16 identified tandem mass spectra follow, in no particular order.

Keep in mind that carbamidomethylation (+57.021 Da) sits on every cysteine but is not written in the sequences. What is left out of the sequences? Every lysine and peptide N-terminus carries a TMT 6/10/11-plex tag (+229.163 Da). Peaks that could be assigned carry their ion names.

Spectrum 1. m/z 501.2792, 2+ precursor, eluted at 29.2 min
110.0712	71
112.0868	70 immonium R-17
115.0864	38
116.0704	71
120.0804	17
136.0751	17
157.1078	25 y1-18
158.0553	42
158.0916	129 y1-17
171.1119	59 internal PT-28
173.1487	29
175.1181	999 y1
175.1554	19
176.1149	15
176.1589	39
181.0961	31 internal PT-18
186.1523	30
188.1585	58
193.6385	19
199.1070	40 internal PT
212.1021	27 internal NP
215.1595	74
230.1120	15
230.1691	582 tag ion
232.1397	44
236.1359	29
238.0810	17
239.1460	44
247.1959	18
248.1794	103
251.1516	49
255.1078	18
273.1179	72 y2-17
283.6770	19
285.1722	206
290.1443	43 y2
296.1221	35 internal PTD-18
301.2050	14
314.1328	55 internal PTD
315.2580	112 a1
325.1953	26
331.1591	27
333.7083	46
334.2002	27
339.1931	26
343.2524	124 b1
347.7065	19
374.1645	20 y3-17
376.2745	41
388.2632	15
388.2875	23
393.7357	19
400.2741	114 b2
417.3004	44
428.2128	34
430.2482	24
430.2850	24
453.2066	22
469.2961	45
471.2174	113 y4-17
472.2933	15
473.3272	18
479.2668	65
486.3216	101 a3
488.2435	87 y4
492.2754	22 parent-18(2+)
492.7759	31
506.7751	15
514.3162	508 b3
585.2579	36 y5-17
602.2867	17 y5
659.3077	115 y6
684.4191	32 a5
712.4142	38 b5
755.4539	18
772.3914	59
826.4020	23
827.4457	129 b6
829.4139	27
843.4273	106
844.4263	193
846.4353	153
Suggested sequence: LGNPTDR
Posterior probability: 98%
Modified residues: only the fixed ones

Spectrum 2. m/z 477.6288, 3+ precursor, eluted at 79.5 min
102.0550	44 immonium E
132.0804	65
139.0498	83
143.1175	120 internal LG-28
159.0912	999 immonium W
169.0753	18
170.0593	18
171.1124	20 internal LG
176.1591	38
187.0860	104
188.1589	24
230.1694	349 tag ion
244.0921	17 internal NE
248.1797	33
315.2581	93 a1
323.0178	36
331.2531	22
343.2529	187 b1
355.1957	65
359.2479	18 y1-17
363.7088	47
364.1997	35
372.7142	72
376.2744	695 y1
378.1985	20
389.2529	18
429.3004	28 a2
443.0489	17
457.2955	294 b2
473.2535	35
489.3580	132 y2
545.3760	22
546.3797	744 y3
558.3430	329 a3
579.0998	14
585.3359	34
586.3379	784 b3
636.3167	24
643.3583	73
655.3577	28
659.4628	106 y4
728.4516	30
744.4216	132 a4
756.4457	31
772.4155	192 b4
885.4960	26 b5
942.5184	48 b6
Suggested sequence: INEWLGIK
Posterior probability: 99%
Modified residues: only the fixed ones

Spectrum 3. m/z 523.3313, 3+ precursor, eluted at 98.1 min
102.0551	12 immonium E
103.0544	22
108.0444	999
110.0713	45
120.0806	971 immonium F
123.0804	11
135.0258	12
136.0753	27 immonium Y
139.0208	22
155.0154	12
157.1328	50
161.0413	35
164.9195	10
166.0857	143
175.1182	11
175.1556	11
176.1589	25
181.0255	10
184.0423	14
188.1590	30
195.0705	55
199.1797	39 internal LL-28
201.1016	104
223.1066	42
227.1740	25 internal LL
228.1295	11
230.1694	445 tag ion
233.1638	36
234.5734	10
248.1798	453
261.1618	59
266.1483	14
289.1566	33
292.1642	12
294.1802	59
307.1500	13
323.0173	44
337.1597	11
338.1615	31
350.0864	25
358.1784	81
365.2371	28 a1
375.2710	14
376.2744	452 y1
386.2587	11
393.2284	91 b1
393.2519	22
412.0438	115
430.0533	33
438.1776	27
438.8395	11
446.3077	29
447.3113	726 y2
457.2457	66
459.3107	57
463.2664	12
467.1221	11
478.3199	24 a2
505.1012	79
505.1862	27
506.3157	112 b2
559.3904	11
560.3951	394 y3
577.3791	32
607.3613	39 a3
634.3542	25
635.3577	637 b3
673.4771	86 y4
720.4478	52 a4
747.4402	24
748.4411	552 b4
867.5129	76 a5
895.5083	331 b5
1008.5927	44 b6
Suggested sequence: YLELFLLAK
Posterior probability: 99%
Modified residues: only the fixed ones

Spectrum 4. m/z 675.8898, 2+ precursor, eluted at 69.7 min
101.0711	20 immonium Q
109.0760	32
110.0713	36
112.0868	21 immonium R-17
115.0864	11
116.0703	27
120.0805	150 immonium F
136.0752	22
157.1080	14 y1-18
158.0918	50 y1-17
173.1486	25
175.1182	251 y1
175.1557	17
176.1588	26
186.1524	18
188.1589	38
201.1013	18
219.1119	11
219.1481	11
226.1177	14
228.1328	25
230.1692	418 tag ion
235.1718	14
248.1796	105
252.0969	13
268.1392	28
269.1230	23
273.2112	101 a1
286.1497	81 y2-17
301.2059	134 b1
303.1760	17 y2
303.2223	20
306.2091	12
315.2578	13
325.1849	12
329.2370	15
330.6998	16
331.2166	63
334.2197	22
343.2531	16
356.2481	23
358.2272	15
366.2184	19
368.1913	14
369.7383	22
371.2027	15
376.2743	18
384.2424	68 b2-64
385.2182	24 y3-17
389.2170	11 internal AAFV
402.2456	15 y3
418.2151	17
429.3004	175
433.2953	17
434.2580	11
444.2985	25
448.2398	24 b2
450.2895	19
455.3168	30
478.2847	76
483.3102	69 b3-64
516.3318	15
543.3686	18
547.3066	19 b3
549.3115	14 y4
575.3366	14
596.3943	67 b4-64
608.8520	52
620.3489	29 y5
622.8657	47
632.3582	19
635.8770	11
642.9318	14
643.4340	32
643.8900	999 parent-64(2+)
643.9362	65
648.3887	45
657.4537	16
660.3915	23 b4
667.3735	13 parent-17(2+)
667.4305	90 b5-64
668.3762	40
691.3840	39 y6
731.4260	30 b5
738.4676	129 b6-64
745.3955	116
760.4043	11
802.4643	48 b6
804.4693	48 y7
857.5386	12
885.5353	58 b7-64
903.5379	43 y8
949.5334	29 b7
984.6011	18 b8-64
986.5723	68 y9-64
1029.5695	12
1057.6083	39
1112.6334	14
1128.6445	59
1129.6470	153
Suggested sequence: AM[Oxidation]VLAAFVQR
Posterior probability: 99%
Modified residues: oxidation on M2

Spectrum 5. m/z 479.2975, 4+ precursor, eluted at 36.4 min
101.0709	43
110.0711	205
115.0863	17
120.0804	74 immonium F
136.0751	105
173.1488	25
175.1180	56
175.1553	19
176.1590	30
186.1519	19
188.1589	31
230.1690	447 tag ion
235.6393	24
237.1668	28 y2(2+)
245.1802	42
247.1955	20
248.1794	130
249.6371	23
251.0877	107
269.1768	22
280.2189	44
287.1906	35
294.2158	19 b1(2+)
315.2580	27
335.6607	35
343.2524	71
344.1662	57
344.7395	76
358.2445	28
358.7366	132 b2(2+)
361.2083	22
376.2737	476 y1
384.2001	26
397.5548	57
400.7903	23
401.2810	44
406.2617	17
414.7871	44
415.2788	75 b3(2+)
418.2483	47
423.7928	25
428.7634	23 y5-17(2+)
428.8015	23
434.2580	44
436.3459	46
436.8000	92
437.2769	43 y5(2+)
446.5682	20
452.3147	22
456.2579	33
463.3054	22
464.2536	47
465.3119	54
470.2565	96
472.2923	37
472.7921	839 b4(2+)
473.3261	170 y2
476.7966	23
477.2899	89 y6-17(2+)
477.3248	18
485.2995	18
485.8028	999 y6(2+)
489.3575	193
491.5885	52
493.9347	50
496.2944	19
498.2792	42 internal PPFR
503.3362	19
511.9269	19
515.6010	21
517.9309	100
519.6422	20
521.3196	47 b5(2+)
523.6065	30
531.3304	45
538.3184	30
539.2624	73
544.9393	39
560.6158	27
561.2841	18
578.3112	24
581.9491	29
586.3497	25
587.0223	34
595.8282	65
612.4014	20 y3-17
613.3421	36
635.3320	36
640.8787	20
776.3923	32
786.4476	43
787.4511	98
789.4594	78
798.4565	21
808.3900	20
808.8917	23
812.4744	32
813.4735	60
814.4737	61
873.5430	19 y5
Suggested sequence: KEIDPPFRPK
Posterior probability: 99%
Modified residues: only the fixed ones

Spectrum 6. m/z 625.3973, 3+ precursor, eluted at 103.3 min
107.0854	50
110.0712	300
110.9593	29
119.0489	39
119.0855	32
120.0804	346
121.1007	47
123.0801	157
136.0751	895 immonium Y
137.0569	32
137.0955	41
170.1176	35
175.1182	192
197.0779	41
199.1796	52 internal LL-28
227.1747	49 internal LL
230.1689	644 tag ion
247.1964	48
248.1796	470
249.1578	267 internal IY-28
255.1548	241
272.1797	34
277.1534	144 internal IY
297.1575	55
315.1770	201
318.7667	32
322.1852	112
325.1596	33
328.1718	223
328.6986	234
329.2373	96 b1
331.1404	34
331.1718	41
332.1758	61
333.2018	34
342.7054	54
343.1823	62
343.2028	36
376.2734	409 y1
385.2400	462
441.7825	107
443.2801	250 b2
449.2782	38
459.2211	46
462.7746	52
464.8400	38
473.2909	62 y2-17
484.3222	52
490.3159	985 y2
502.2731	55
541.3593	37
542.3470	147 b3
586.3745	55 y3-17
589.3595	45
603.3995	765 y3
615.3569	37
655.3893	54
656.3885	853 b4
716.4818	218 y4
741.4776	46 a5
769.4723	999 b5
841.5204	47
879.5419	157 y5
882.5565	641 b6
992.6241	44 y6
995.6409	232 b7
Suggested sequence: VNVNLLIYLLNK
Posterior probability: 99%
Modified residues: only the fixed ones

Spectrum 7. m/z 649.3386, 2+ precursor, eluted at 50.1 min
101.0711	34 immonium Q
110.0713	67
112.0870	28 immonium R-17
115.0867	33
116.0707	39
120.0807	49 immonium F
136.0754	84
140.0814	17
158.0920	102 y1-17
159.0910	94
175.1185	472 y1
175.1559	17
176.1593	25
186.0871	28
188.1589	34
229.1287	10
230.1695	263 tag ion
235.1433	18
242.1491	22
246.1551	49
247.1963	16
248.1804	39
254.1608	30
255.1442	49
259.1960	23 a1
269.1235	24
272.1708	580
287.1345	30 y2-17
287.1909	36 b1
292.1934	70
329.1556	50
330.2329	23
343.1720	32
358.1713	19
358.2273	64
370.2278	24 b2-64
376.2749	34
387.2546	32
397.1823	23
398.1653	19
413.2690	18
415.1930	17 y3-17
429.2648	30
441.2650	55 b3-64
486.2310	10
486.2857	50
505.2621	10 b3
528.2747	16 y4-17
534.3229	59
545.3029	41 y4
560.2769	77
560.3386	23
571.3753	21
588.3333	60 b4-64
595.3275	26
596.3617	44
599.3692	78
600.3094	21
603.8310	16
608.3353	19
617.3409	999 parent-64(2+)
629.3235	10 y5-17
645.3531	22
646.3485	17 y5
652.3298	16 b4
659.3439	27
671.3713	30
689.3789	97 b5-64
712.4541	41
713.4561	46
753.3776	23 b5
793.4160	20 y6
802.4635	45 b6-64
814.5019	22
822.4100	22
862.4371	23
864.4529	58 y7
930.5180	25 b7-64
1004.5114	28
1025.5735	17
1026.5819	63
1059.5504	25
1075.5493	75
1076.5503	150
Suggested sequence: GM[Oxidation]AFTLQER
Posterior probability: 99%
Modified residues: oxidation on M2

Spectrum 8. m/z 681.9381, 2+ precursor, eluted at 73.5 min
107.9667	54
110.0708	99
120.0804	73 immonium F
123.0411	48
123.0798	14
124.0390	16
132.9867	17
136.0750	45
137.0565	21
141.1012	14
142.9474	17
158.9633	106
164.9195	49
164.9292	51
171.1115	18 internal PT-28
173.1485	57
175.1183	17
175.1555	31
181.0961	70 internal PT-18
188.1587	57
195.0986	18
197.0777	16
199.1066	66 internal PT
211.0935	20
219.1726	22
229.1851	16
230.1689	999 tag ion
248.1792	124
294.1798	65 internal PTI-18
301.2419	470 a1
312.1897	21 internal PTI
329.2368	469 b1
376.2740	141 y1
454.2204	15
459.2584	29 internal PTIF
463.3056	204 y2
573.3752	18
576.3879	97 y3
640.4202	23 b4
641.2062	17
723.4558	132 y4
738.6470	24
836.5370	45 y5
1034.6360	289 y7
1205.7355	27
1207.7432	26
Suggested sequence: VPTIFLSK
Posterior probability: 99%
Modified residues: only the fixed ones

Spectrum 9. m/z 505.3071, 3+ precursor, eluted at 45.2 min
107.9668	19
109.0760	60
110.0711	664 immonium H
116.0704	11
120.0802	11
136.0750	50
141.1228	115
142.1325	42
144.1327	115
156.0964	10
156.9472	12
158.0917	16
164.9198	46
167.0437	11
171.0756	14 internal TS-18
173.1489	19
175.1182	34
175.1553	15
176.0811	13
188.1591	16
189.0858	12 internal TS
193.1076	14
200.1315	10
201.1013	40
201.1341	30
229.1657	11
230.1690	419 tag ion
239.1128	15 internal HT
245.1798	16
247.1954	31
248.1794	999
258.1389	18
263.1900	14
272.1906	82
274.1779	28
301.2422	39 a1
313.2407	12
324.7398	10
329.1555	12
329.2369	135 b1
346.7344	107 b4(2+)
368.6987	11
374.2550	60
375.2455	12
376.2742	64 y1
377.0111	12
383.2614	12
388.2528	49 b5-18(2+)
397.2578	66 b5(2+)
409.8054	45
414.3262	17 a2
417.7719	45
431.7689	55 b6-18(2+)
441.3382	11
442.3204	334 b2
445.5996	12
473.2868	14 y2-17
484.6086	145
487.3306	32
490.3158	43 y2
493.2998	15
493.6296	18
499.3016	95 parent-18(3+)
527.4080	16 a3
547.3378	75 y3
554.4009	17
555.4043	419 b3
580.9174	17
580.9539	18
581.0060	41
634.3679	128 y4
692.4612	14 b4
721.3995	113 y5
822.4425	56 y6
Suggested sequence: VILHTSSGNK
Posterior probability: 99%
Modified residues: only the fixed ones

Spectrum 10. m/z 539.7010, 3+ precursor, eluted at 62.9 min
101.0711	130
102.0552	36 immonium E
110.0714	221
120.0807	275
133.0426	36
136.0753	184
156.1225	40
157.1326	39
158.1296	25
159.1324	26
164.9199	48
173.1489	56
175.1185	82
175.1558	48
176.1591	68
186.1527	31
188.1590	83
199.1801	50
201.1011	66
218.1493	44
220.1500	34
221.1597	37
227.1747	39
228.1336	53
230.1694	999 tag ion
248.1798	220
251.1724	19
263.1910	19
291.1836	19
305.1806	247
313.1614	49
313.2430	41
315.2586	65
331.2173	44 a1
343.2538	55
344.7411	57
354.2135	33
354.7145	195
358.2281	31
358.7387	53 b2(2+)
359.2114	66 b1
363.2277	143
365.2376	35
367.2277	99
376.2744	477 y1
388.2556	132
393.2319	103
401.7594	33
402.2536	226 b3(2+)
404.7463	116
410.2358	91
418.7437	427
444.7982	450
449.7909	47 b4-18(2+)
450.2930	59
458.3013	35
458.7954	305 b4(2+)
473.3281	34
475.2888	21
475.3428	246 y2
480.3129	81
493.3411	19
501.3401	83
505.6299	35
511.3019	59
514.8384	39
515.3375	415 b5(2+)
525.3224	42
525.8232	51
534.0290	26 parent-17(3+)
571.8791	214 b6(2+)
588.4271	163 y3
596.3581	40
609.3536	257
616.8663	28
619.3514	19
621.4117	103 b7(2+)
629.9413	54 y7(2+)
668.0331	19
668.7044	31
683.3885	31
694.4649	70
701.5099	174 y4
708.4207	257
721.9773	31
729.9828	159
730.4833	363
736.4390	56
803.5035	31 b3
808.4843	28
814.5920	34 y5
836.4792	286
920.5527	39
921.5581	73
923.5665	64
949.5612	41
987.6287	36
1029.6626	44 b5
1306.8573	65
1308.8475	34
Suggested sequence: EKSILLVK
Posterior probability: 99%
Modified residues: only the fixed ones

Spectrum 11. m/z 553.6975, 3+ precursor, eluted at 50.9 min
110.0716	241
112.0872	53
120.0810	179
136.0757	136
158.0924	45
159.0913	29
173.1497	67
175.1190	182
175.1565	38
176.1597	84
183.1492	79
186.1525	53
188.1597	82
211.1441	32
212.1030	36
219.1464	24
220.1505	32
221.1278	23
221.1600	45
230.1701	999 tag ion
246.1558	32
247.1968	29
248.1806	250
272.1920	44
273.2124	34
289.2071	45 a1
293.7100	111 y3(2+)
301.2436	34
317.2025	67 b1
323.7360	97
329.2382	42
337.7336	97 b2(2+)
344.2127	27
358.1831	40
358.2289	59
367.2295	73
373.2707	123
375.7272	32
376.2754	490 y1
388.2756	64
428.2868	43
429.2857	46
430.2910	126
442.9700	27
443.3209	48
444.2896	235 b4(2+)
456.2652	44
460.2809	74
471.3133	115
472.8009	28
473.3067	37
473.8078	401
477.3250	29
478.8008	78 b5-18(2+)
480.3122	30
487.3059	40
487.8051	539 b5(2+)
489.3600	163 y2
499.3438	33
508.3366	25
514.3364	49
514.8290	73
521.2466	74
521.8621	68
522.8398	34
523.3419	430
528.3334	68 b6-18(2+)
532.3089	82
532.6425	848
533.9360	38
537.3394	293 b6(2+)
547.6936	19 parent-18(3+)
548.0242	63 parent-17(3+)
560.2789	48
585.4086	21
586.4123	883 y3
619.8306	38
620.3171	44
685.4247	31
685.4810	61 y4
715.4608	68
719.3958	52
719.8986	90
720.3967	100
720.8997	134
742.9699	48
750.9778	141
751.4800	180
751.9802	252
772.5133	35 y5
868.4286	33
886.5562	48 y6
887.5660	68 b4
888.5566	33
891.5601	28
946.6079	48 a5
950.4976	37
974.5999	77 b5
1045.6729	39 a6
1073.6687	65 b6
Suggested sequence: SKVNSVPLK
Posterior probability: 99%
Modified residues: only the fixed ones

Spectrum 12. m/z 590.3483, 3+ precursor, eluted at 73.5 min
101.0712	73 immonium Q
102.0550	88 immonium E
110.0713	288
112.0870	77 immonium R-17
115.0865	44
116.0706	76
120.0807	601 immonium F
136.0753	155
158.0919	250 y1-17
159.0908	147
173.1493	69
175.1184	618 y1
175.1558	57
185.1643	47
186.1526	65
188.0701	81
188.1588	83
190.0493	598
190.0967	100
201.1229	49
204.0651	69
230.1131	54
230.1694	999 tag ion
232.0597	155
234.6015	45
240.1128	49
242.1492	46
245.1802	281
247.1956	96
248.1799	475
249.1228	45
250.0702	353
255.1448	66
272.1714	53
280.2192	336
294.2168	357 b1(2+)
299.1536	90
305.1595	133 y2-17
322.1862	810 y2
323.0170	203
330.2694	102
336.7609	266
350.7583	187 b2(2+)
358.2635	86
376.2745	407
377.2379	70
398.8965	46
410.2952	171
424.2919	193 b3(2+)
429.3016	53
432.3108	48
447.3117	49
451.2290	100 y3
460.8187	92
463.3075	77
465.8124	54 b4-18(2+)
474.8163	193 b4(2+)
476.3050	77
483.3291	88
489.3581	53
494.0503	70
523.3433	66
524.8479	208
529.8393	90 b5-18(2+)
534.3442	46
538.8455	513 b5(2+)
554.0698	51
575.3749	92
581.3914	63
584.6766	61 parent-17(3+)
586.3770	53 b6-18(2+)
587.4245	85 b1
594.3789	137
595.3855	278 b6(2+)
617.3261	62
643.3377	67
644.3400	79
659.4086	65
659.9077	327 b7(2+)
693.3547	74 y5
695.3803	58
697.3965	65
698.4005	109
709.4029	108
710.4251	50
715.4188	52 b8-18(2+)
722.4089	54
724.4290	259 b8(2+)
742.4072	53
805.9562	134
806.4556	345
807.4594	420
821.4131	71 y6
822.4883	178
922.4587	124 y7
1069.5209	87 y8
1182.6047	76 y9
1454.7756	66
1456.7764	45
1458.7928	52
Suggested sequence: KIFTQLEEFR
Posterior probability: 99%
Modified residues: only the fixed ones

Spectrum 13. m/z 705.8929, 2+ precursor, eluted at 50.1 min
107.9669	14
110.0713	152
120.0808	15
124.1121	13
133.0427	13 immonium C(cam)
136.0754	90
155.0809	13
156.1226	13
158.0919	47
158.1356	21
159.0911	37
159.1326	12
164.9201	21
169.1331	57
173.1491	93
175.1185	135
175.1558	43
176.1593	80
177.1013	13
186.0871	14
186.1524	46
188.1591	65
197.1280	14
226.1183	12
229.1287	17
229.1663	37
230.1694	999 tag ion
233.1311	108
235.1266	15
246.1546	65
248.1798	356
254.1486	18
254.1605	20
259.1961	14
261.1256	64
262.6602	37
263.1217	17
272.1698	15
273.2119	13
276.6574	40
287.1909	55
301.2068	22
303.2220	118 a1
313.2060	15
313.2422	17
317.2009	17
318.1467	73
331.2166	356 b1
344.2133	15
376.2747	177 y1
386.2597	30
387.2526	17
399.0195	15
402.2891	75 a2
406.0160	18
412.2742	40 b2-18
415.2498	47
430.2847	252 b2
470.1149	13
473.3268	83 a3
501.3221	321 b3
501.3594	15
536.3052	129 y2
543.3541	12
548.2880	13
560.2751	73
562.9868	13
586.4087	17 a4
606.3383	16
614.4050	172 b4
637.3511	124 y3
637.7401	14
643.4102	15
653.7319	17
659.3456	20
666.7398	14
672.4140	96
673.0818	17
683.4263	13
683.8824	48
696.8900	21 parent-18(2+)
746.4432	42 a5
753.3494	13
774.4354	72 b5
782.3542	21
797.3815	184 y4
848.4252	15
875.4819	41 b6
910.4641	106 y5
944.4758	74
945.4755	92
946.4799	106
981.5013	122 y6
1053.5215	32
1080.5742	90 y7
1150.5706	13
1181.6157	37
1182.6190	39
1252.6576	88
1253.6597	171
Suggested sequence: TVALCTCK
Posterior probability: 99%
Modified residues: only the fixed ones

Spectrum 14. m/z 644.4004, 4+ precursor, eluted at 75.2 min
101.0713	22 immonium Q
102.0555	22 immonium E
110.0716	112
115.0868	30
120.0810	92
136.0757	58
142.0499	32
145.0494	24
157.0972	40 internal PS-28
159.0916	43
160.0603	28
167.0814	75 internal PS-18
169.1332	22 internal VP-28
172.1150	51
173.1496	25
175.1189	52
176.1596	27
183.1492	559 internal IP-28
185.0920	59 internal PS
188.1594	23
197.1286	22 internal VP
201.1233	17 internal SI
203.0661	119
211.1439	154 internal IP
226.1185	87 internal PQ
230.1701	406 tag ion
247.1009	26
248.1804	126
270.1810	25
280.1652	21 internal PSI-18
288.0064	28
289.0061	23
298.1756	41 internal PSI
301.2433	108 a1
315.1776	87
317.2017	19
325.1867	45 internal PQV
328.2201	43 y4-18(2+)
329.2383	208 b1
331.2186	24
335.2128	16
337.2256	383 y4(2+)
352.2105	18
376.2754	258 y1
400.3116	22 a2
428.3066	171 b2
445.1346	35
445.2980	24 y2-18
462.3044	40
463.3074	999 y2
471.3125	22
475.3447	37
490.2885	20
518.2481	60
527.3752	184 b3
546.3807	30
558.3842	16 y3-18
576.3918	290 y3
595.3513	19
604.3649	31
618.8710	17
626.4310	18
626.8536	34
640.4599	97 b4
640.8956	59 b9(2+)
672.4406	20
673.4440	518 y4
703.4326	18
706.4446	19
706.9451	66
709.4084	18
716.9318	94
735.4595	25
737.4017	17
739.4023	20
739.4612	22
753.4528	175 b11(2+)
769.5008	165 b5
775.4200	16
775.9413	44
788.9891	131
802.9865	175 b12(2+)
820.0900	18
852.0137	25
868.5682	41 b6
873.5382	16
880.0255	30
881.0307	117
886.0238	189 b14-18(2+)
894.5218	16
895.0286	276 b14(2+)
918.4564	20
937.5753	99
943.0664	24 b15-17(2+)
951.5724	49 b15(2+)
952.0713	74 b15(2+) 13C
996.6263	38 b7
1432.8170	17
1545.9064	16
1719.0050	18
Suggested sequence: VVVLEVQQRPQVPSIPISK
Posterior probability: 90%
Modified residues: only the fixed ones

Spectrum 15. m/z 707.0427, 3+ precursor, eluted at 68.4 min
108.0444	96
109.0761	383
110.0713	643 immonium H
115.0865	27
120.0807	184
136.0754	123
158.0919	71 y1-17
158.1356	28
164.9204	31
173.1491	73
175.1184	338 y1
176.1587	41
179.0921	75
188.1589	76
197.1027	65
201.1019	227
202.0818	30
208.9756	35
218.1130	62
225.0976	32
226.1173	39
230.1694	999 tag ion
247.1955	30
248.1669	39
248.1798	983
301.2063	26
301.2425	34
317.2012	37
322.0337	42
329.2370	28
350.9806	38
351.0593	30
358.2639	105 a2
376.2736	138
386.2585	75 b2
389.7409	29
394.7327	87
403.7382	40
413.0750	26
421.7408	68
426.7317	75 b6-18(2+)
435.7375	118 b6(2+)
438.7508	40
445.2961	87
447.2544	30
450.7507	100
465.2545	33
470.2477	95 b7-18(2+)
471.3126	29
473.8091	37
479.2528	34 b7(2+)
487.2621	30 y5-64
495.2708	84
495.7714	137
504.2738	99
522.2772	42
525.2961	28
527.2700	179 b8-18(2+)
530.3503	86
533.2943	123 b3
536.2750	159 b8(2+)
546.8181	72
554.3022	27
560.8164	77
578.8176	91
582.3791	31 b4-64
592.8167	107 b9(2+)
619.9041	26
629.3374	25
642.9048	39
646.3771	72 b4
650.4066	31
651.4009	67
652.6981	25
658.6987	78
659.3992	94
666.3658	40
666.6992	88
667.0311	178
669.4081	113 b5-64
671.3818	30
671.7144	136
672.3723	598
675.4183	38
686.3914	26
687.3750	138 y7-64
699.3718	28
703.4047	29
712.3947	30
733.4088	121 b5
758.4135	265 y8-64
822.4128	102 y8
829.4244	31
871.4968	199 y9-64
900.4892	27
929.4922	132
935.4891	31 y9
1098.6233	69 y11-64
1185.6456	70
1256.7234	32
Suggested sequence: GVM[Oxidation]ISHSNIIASITGM[Oxidation]AR
Posterior probability: 98%
Modified residues: oxidation on M3 and oxidation on M16

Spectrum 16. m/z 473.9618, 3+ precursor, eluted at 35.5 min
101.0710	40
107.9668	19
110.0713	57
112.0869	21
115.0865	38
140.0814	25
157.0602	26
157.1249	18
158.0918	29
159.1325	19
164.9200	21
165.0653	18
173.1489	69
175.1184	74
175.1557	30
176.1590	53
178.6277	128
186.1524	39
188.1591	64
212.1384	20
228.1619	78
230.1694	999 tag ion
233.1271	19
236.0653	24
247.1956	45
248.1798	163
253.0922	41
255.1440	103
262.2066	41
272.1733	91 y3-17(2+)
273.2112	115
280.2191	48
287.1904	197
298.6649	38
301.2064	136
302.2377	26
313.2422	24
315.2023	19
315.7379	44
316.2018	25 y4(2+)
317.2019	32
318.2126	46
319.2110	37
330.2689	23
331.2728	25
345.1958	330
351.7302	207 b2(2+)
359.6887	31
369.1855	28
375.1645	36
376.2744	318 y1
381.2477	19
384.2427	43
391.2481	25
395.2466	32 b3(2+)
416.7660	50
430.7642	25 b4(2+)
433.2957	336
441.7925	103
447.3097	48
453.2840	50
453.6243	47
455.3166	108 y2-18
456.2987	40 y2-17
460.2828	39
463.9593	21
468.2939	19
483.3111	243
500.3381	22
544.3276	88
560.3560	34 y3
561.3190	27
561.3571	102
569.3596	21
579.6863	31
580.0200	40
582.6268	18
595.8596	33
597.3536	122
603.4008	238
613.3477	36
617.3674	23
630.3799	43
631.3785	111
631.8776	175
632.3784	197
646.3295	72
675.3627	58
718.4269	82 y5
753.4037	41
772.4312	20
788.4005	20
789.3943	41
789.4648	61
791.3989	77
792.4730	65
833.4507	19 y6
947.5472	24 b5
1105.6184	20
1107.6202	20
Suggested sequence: KDSASPK
Posterior probability: 90%
Modified residues: only the fixed ones

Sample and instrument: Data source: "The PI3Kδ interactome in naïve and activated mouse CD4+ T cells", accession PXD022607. This one is from Mus musculus. Recorded for this sample: material: CD4+ T cell blasts; extract: streptavidin affinity purification; mixed: p110δ-AviTag vs control pull-down, unstimulated vs TCR-stimulated. Digestion protease: trypsin. Which instrument and fragmentation? Q Exactive Plus and HCD.